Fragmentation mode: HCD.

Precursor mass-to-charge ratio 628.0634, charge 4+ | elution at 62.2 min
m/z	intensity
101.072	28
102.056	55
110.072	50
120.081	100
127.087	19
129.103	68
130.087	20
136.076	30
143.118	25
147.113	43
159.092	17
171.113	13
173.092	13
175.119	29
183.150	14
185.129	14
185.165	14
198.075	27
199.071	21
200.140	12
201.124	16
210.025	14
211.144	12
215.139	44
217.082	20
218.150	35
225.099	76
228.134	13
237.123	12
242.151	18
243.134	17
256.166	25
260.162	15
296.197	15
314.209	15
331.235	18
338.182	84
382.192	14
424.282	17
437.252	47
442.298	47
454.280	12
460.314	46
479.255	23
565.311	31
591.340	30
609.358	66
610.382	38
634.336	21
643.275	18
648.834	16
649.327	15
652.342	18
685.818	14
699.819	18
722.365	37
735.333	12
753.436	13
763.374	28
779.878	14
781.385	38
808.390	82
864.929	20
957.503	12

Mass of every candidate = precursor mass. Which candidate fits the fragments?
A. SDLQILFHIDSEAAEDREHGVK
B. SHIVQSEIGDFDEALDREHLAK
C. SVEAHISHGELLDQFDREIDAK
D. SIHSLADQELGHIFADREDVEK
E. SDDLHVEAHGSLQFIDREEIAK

B, i.e. SHIVQSEIGDFDEALDREHLAK. Number of matched b and y ions: 1 for A, 15 for B, 2 for C, 3 for D and 3 for E.

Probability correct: 99%
Fragment assignments:
mz,ion
101.072,imm Q
102.056,imm E
110.072,imm H
120.081,imm F
129.103,y1-H2O
130.087,y1-NH3
143.118,internal IG-CO
147.113,y1
171.113,internal IG
185.129,internal AL
199.071,internal SE-H2O
200.140,y2-H2O
201.124,y2-NH3
215.139,internal EI-CO
217.082,internal SE
218.150,y2
225.099,b2
228.134,internal VQ
243.134,internal EI
314.209,y3-NH3
331.235,y3
338.182,b3
382.192,b7-H2O++
437.252,b4
565.311,b5
634.336,b6-H2O
648.834,y11++
652.342,b6
722.365,y12++
753.436,y6
763.374,b7-H2O
779.878,y13++
781.385,b7
808.390,y14++
864.929,y15++